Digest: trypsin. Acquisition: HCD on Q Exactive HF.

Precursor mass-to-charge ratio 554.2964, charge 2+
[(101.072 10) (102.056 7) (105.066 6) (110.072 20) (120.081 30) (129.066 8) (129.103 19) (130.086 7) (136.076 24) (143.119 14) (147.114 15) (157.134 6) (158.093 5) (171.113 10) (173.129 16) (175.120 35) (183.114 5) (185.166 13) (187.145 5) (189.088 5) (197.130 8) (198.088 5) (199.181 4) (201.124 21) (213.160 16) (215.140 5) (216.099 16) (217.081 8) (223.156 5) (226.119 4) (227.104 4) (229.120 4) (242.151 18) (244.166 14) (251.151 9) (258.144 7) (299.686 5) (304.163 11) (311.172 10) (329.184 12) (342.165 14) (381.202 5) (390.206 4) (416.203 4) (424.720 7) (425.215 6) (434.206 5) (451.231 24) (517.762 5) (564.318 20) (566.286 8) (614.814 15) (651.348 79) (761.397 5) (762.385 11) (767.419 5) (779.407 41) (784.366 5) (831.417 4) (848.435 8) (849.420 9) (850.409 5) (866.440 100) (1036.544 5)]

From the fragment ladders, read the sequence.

For precursor m/z 554.2964 and charge 2+: neutral mass 1106.578 Da.

For the y series, read from the C-terminus and start from water plus a proton (19.018):
y1 175.120: +156.102 = R
y2 304.163: +129.043 = E
y3 451.231: +147.068 = F
y4 564.318: +113.087 = L/I
y5 651.348: +87.030 = S
y6 779.407: +128.059 = Q
y7 866.440: +87.033 = S
y9 1036.544: +170.104 = possibly A + V, or G + L/I (order not shown)
Delta (MH+ - last y): 71.04 = A

b series from the N-terminal end, starting value H+ (1.007):
b? 129.066: +128.059 = possibly Q, or A + G (order not shown)
b? 242.151: +113.085 = L/I
b? 329.184: +87.033 = S

Between the cleavages of b 129.066 and y 1036.544, by the precursor mass: 57.02 = G

The assignment is AGLSQSLFER, and calculation gives its mass as 1106.572 Da. These steps cannot tell L from I.

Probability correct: 99%
Fragment matches:
866.440: y7
651.348: y5
779.407: y6
175.120: y1
120.081: immonium F
451.231: y3
201.124: LS internal
564.318: y4
242.151: b3
216.099: SQ internal
173.129: LS-CO internal
143.119: GL-CO internal
329.184: b4
304.163: y2
762.385: y6-NH3
101.072: a2
311.172: b4-H2O
171.113: GL internal
849.420: y7-NH3
129.066: b2
848.435: y7-H2O
258.144: GLS internal
102.056: immonium E
424.720: y7-H2O²⁺
425.215: y7-NH3²⁺
761.397: y6-H2O
1036.544: y9
434.206: y3-NH3
158.093: y1-NH3
198.088: SQ-H2O internal
183.114: LS-H2O internal
381.202: y6-H2O²⁺
390.206: y6²⁺